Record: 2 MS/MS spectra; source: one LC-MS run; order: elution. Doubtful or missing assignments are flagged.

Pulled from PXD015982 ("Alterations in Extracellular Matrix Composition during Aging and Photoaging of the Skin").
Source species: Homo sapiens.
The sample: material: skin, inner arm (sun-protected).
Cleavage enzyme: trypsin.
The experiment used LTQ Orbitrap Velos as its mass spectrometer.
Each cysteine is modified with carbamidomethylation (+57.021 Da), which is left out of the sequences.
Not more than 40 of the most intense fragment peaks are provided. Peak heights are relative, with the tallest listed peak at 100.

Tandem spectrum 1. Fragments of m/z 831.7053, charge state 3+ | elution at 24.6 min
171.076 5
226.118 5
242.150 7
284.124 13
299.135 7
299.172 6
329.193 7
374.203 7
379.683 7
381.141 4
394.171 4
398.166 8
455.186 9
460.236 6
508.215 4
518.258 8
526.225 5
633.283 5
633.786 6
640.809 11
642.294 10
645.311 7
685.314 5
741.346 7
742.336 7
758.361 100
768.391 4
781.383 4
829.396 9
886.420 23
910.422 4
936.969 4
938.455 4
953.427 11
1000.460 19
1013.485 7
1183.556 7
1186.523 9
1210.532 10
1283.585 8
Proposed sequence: unassigned

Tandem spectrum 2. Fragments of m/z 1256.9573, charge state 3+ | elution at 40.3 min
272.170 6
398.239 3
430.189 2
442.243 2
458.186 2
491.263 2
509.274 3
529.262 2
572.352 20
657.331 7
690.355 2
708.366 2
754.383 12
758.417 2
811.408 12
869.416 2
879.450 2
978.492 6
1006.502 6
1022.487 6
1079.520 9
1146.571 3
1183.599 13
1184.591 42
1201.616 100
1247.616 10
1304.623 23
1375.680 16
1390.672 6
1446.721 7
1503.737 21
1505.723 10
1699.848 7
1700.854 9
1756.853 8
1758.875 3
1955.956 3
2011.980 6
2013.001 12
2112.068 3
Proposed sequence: not identified